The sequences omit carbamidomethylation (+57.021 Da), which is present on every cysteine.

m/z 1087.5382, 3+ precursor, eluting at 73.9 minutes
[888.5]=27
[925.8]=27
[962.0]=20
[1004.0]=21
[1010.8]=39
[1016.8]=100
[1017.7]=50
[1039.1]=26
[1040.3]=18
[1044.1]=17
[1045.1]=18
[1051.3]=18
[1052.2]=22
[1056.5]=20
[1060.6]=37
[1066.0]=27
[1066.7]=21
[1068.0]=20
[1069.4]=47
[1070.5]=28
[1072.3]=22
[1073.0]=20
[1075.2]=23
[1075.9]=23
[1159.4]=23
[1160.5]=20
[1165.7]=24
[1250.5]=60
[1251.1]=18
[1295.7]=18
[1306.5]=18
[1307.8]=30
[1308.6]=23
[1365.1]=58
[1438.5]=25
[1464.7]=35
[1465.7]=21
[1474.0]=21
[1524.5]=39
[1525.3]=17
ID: VITAFNDDLNHLDSLKGTFASLSELHCDK, probability 90%
Modifications: only the fixed ones | Mass error: +3.3 ppm | Explained intensity: 41% | Bonds covered: 9 of 28 | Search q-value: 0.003 | Organism: Mus musculus | Measured neutral mass: 3259.593 Da
Fragment ions: {"y7": 888.5, "y18^2": 1010.8, "y27^3": 1016.8, "b28^3": 1039.1, "y10": 1159.4, "y10 iso1": 1160.5, "y22^2": 1250.5, "y11": 1306.5, "y24^2": 1365.1, "y13": 1464.7, "y13 iso1": 1465.7, "y27^2": 1524.5}

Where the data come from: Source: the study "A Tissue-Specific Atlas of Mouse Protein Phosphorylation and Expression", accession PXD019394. Taxonomy: Mus musculus. The sample: run type: fraction series; material: brain; extract: whole proteome, in-gel tryptic digest; fraction: 12. Proteolytic enzyme: trypsin. Mass spectrometer LTQ Orbitrap, fragmentation CID. Fragments were measured at unit resolution, so match them within 0.5 m/z.